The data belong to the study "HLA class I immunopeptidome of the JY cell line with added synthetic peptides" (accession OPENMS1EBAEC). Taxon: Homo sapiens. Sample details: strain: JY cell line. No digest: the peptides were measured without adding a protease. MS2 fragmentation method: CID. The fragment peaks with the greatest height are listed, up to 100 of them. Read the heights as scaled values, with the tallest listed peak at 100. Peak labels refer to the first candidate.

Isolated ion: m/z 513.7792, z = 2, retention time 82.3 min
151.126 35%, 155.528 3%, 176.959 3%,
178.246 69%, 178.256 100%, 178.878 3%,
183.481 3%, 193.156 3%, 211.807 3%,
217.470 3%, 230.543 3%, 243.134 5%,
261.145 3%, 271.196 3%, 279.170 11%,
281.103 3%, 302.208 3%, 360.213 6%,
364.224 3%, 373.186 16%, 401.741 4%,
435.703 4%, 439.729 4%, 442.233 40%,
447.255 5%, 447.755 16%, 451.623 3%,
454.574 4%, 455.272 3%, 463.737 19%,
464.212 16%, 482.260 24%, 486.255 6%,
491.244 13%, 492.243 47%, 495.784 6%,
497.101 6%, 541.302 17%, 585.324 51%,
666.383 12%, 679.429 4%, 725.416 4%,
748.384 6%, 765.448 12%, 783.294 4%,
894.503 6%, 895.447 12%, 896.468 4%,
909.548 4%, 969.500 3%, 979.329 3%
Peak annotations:
279.170,y2
442.233,y3
541.302,y4
486.255,b5
585.324,b6
748.384,b7
895.447,b8
Assignment: ALTAEVYFL, very high
Mods: none | Elemental formula: C50H75N9O14 | Error: +0.5 ppm | Bond coverage: 4 of 8 | Protein's organism: Homo sapiens | Neutral mass: 1025.544 Da